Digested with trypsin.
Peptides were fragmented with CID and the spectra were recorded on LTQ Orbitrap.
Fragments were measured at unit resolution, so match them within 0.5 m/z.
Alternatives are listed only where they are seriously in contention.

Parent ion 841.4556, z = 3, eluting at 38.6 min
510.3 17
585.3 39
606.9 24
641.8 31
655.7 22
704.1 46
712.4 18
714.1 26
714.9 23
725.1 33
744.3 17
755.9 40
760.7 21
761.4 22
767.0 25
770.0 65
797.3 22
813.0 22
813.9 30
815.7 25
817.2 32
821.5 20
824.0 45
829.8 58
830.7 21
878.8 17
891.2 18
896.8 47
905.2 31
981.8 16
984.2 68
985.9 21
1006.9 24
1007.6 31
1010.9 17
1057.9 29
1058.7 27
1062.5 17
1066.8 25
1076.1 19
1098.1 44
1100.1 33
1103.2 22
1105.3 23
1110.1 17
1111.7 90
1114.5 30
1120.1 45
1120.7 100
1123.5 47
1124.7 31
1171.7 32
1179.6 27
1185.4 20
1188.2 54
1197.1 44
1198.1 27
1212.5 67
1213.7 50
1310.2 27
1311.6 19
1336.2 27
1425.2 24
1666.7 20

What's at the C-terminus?
Lysine (K).

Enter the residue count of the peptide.
23 residues long.

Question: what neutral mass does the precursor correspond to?
The calculation (m/z − 1.00728) × 3 returns 2521.345 Da.

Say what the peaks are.
606.9 y11++, 655.7 b12++, 712.4 b13++ or y13++, 714.1 y6, 725.1 b7, 760.7 b14-H2O++, 770.0 b14++, 905.2 b17++, 984.2 y9, 1006.9 y18++, 1120.1 y20++, 1188.2 b22++, 1197.1 b11, 1198.1 b11 13C, 1310.2 b12

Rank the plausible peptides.
PGEPESKPEFVLNNGNVNNLLLK (confidence 99%)

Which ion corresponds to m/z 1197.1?
m/z 1197.1 is due to b11, that is, the first 11 residues (PGEPESKPEFV), charge 1+.

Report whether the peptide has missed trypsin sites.
None.

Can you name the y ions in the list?
y6, y9, y11, y18 and y20.

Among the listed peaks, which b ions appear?
b7, b11, b12, b14, b17 and b22.